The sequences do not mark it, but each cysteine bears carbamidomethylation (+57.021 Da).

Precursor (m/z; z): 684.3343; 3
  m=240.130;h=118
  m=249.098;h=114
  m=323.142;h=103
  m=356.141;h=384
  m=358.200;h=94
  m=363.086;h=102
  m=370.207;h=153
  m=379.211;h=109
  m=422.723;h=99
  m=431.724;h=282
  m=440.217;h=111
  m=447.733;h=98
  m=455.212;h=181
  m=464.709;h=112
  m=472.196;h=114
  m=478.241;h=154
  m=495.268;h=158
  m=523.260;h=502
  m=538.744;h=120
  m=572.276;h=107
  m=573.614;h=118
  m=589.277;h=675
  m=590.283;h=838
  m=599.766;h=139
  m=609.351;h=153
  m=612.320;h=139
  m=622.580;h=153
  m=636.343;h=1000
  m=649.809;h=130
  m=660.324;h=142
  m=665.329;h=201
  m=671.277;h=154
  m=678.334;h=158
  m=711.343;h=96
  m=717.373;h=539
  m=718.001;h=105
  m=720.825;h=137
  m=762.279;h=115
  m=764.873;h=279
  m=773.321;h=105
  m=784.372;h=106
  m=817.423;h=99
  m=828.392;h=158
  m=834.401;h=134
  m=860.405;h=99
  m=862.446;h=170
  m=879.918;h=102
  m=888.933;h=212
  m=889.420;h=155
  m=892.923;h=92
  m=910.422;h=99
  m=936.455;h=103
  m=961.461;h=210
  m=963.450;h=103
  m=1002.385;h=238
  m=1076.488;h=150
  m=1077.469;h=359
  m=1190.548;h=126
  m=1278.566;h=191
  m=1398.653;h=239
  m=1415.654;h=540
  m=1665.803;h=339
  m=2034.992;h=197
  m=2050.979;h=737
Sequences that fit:
1) GSIQHLPELDDEKPEESK: 0.90
Theoretical neutral mass: 2049.9855 Da; Share of listed intensity explained: 47%; Backbone bonds with an ion: 9 of 17; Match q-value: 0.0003; Protein match: Fetuin-B (Fetub, Q9QXC1); Residues: 305-322; Protein's organism: Mus musculus; Measured neutral mass: 2049.981 Da; Order not shown by the fragments: S2-Q4, P7-E8, D11-E12, P14-K18
Peak assignments: b3-H2O = 240.130 | b7-H2O(2+) = 358.200 | internal-IQH = 379.211 | b8-H2O(2+) = 422.723 | b8(2+) = 431.724 | internal-PELD = 455.212 | a5 = 495.268 | b5 = 523.260 | y9(2+) = 538.744 | y5 = 589.277 | b6 = 636.343 | y17(3+) = 665.329 | parent-H2O(3+) = 678.334 | y6 = 717.373 | y13(2+) = 764.873 | b8 = 862.446 | y15-NH3(2+) = 888.933 | y8 = 961.461 | y9 = 1076.488 | y12-NH3 = 1398.653 | y12 = 1415.654 | y14 = 1665.803

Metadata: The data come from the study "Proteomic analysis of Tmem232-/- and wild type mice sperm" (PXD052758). The sample was sourced from Mus musculus. Experimental condition: material: sperm from caudal epididymis; time: 8 weeks old; multiplexed genotypes: Tmem232 knockout and wild type. Digestion of the proteins employed trypsin. Acquired on timsTOF Pro. These are deconvoluted peaks, so an ion of higher charge, the precursor included, can appear at its 1+ m/z.